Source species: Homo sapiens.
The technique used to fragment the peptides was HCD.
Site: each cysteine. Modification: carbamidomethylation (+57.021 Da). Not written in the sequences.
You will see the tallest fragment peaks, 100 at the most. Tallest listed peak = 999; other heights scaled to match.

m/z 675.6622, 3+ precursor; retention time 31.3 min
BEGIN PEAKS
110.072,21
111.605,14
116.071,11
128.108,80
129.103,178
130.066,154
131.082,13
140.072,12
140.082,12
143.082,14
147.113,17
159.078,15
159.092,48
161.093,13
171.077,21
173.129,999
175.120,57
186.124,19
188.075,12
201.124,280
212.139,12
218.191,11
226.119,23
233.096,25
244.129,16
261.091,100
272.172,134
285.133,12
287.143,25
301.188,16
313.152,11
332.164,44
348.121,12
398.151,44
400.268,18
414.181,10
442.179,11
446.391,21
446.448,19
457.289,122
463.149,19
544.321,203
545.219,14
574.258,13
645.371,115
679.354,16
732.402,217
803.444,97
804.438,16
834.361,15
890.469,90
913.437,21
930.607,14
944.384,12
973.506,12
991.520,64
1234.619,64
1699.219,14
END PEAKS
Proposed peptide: SIMESDKGWTSASTSGKPR (0.99)
Modified residues: none
Monoisotopic mass: 2023.9633 Da
Precursor error: +0.7 ppm
Intensity explained: 75%
Protein's organism: Homo sapiens
Residues the ladder does not order: S1-I2, E4-K7, G8-W9
Annotation: 173.129 = a2, 201.124 = b2, 732.402 = y7, 544.321 = y5, 272.172 = y2, 457.289 = y4, 645.371 = y6, 261.091 = internal ME, 803.444 = y8, 890.469 = y9, 1234.619 = y12, 991.520 = y10, 175.120 = y1, 159.092 = immonium W, 332.164 = b3, 233.096 = internal ME-28, 463.149 = internal MESD, 186.124 = internal KG, 400.268 = y3, 244.129 = internal DK, 159.078 = internal SA, 131.082 = internal SA-28, 348.121 = internal MES, 973.506 = y10-18